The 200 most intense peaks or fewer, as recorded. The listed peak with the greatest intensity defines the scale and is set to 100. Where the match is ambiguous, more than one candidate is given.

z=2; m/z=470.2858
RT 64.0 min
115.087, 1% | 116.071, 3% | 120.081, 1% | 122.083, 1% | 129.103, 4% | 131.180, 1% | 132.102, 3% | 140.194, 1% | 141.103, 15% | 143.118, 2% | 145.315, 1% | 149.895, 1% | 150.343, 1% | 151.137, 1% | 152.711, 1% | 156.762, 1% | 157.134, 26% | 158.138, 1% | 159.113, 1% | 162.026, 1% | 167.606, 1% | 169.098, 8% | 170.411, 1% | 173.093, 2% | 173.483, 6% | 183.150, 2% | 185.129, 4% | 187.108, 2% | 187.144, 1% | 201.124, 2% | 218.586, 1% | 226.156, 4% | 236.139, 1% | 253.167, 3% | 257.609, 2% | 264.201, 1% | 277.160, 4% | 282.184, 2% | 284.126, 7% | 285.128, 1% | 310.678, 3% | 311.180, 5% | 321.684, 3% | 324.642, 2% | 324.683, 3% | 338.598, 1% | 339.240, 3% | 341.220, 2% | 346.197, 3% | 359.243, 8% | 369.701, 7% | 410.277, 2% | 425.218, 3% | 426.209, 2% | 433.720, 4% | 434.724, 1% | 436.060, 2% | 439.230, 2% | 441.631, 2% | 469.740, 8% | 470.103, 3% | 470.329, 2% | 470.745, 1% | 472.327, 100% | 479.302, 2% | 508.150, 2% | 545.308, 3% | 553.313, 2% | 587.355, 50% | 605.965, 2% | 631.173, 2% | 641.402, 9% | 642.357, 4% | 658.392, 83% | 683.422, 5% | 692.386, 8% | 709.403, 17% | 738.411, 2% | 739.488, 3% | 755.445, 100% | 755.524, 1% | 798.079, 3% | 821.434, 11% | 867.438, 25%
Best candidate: ALPADIRAL
Confidence in the match: 99%
Modifications: none
Monoisotopic mass: 938.5549 Da
Mass error: +2.3 ppm
Share of listed intensity explained: 66%
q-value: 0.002
From protein: N-alpha-acetyltransferase 25, NatB auxiliary subunit (NAA25, Q14CX7)
Species: Homo sapiens
Precursor neutral mass: 938.557 Da
Marked peaks: 132.10 = y1, 141.10 = internal-PA-CO, 157.13 = a2, 158.14 = a2 iso1, 169.10 = internal-PA, 185.13 = b2, 282.18 = b3, 284.13 = internal-PAD, 285.13 = internal-PAD iso1, 359.24 = y3, 472.33 = y4, 553.31 = internal-PADIR, 587.36 = y5, 658.39 = y6, 755.45 = y7

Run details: The sample comes from Homo sapiens. Conditions of this sample: run type: fraction series; strain: SK-N-MC expressing HLA-A*02:01; material: cells; health: Ewing sarcoma; treatment: untreated; extract: HLA class I peptides (bb7.2 immunoprecipitation); fraction: 1. Proteolytic digestion was not part of the sample preparation. The spectra were recorded on Orbitrap Fusion.